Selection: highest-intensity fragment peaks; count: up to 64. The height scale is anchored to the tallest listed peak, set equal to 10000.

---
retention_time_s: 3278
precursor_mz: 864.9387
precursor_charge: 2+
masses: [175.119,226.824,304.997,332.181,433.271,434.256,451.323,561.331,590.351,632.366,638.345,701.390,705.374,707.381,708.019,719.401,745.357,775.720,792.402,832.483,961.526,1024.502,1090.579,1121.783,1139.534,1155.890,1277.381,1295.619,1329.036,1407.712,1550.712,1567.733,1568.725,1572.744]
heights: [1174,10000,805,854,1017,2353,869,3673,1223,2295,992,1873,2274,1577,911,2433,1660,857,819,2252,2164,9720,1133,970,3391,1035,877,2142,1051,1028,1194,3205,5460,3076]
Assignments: 175.119 y1 | 434.256 b1 | 590.351 b3 | 705.374 b4 | 707.381 y6 | 792.402 b5 | 1024.502 y9 | 1139.534 y10 | 1295.619 y12 | 1407.712 b11
Top hit: (tmtpro)-EGVN(deam)STESGLQFR
Assignment confidence: 99%
Modifications: a TMTpro tag on the N-terminus and deamidation on N4
Chemical formula: C67[13C]7H118N18[15N]2O27
Monoisotopic mass: 1727.8651 Da
Explained intensity: 34%
Backbone bonds with an ion: 7 of 12
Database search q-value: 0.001
Stretches of unproven order: G2-V3, T6-E7, S8-Q11

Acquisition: Enzyme: trypsin. The mass spectrometer was Orbitrap Fusion Lumos.